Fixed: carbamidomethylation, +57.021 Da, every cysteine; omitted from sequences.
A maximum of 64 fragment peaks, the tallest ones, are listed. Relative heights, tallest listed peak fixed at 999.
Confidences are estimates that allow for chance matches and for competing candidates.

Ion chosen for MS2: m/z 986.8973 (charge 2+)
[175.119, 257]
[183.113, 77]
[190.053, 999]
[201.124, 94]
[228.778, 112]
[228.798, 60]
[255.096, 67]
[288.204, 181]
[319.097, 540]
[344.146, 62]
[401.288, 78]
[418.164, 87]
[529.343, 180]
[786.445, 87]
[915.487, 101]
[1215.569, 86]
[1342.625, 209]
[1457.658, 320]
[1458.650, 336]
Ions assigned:
190.053: b1
319.097: b2
1458.650: y13-H3PO4 iso1
1457.658: y13-H3PO4
175.119: y1
1342.625: y12-H3PO4
288.204: y2
529.343: y4
915.487: y7
786.445: y6
418.164: b3
401.288: y3
255.096: b2-CH4SO
344.146: internal EVD
Best candidate: (ac)-M(ox)EVDGAS(ph)DDEQEQIIR, almost certain
Error: +1.6 ppm
Intensity explained: 89%
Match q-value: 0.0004
From protein: RNB domain-containing protein (CELE_W06E11.1, Q23206)
Residues: 1-16
Species: Caenorhabditis elegans
Residues the ladder does not order: D4-D9, Q11-E12

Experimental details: The sample was prepared from Caenorhabditis elegans. Sample conditions: material: whole animals, neuronal proteins labelled by TurboID; genotype: pkc-1(nj3) loss of function; pan-neuronal TurboID; time: young adult; extract: streptavidin-enriched proteins, phosphopeptides. Proteolysis: trypsin. Spectra from Q Exactive HF, fragmentation method HCD.